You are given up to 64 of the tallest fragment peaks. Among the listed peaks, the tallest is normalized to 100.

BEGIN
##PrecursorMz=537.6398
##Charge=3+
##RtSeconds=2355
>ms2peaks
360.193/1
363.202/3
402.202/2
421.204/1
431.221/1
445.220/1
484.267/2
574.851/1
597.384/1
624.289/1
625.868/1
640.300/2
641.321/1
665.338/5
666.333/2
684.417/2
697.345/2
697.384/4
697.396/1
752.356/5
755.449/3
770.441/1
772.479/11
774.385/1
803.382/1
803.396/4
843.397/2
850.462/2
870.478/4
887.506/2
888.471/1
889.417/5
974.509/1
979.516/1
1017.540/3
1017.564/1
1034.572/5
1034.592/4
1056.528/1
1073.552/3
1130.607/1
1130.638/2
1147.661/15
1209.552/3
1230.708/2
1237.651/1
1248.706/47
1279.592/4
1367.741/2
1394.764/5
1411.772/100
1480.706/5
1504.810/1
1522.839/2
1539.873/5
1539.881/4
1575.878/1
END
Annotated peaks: [(1411.772, "y12"), (1248.706, "y11"), (1147.661, "y10"), (772.479, "y7"), (1034.572, "y9"), (1539.873, "y13"), (870.478, "y8-NH3"), (697.384, "y12-H2O 2+"), (1017.540, "y9-NH3"), (755.449, "y7-NH3"), (363.202, "b3"), (887.506, "y8"), (1230.708, "y11-H2O"), (1522.839, "y13-NH3"), (684.417, "y6-NH3"), (1130.638, "y10-NH3"), (770.441, "y13 2+"), (597.384, "y5-NH3")]
Proposed peptide: AKYTLFDASGRLLR 99%
Precursor error: +2.2 ppm
Matched intensity: 71%
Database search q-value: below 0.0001
Observed mass: 1609.898 Da
Order not shown by the fragments: A8-R14

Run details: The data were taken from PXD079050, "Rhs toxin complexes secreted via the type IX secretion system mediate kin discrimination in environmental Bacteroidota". Organism: Chryseobacterium nematophagum. Experimental condition: material: culture supernatant (secreted proteins); genotype: wild type; time: overnight culture; extract: TCA precipitation. Enzyme used for proteolysis: trypsin. These spectra were measured on timsTOF HT.